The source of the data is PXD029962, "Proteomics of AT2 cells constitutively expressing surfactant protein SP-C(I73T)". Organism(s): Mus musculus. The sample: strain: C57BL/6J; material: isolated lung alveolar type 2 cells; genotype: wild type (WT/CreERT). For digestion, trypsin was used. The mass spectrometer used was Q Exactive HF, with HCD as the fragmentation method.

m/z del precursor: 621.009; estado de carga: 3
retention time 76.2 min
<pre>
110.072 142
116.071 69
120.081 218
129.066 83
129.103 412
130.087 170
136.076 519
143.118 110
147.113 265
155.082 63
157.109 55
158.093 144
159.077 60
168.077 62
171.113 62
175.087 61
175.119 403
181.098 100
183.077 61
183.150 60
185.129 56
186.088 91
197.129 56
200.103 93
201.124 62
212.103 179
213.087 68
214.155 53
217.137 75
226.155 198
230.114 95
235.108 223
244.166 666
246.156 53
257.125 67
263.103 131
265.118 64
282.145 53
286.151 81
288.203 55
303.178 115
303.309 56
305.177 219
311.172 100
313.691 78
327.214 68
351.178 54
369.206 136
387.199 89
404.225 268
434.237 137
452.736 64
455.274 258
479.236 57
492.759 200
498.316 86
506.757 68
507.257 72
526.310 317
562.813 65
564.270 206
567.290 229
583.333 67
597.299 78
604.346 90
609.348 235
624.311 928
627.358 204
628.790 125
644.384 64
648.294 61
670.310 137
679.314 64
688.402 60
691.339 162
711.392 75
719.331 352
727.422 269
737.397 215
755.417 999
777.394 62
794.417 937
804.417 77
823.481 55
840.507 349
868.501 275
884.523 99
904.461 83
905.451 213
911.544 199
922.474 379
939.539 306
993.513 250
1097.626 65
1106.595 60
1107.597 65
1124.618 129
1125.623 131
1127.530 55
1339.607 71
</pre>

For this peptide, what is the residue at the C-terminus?
Arginine [R].

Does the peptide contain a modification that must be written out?
Nope.

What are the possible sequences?
RGLQATQLAQGLGYTGAR
Confidence: confident, 99%
Other candidates: none

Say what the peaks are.
b(7): 755.417
y(8): 794.417
y(6): 624.311
imm(Y): 136.076
y(1): 175.119
y(9): 922.474
a(8): 840.507
b(5): 526.310
b(9): 939.539
b(8): 868.501
a(7): 727.422
y(4): 404.225
b(4): 455.274
y(10): 993.513
b(6)-H2O: 609.348
y(5): 567.290
b(6)-H2O^2: 305.177
y(7): 737.397
y(9)-NH3: 905.451
b(6): 627.358
a(9): 911.544
internal-TQ-H2O: 212.103
y(1)-NH3: 158.093
b(11)+i: 1125.623
b(11): 1124.618
y(3): 303.178
internal-GL-CO: 143.118
internal-TQ: 230.114
internal-QA: 200.103
internal-QG: 186.088
y(4)-NH3: 387.199
a(5): 498.316
y(9)-H2O: 904.461
internal-GA: 129.066
y(3)-NH3: 286.151
b(3): 327.214
internal-AQG: 257.125
b(11)^2: 562.813
b(11)-NH3: 1107.597
y(9)-H2O^2: 452.736
internal-YT: 265.118
internal-GL: 171.113
y(8)-NH3: 777.394
y(11): 1106.595
internal-TG: 159.077
internal-LA: 185.129
y(1)-H2O: 157.109
y(2): 246.156

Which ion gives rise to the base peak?
m/z 755.417 corresponds to b(7), i.e. the first 7 residues (RGLQATQ), charge 1+.

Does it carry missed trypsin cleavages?
After R1; 1 in total.

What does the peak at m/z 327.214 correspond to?
For m/z 327.214, the assignment is b(3): the first 3 residues (RGL), charge 1+.